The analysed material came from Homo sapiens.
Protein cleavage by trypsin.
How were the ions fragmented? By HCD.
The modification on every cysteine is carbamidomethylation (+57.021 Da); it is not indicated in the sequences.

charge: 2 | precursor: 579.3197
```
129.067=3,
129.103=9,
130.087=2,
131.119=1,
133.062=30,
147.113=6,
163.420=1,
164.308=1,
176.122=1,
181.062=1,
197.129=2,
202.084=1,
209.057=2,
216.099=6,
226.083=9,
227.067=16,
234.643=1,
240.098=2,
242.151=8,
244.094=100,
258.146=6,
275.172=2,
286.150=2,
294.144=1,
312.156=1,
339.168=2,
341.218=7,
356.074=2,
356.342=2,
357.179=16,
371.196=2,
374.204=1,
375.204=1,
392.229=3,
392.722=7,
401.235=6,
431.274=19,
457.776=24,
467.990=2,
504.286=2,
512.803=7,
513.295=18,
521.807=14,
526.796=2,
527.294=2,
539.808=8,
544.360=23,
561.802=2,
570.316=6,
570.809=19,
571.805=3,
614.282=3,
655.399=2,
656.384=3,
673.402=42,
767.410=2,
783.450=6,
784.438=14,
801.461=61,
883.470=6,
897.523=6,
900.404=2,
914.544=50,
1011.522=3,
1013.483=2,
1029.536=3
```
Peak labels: 147.113 is y1 +K; 275.172 is y2 +Q; 431.274 is y3 +R; 544.360 is y4 +I; 673.402 is y5 +E; 801.461 is y6 +Q; 401.235 is y6(2+); 914.544 is y7 +L; 457.776 is y7(2+); 521.807 is y8(2+) +Q; 244.094 is b2 +DQ; 357.179 is b3 +L; 614.282 is b5 +QE; 883.470 is b7 +IR; 1011.522 is b8 +Q; 129.103 is y1-H2O; 130.087 is y1-NH3; 258.146 is y2-NH3; 783.450 is y6-H2O; 784.438 is y6-NH3; 392.229 is y6-H2O(2+); 392.722 is y6-NH3(2+); 897.523 is y7-NH3; 512.803 is y8-H2O(2+); 513.295 is y8-NH3(2+); 226.083 is b2-H2O; 227.067 is b2-NH3; 339.168 is b3-H2O; 216.099 is a2; 570.316 is parent-H2O(2+); 570.809 is parent-NH3(2+); 242.151 is int QL; 371.196 is int LQE; 527.294 is int QEIR
Peptide candidates:
1. DQLQEIRQK 99%
Modifications: none; Error: +4.2 ppm; Backbone bonds with an ion: 8 of 8; Taxon: Homo sapiens; Precursor neutral mass: 1156.625 Da